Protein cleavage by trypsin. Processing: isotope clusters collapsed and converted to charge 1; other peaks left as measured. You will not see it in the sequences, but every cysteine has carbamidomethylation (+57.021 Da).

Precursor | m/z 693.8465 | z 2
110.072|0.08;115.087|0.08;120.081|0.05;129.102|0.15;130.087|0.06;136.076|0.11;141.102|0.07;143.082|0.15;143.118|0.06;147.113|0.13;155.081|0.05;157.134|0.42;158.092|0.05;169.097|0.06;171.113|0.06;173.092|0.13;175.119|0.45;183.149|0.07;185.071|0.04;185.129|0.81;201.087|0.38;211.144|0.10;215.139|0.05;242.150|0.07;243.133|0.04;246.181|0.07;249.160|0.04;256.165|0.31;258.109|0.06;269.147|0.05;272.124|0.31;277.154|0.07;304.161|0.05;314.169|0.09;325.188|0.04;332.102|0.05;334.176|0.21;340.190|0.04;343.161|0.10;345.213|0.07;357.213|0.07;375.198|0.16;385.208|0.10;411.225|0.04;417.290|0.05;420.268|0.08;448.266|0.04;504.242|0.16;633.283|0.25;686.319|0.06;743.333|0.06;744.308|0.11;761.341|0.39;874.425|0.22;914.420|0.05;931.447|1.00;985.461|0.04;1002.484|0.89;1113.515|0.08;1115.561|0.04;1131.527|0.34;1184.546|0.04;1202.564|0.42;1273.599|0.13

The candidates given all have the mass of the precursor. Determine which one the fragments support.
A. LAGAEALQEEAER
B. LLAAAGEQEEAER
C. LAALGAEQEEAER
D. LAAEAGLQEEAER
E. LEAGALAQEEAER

D, that is, LAAEAGLQEEAER.

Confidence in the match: confident
Fragment assignments: y8 = 931.447, y9 = 1002.484, b2 = 185.129, y1 = 175.119, a2 = 157.134, y11 = 1202.564, y6 = 761.341, AE internal = 201.087, y10 = 1131.527, b3 = 256.165, AAE internal = 272.124, y5 = 633.283, y7 = 874.425, y4 = 504.242, y3 = 375.198, AA internal = 143.082, AE-CO internal = 173.092, y12 = 1273.599, b4 = 385.208, AAEA internal = 343.161, y10-H2O = 1113.515, AA-CO internal = 115.087, a4 = 357.213, LQ internal = 242.150, y6-H2O = 743.333, QE internal = 258.109, GL internal = 171.113, GL-CO internal = 143.118, y2 = 304.161, y1-NH3 = 158.092, y8-NH3 = 914.420, y11-H2O = 1184.546, y9-NH3 = 985.461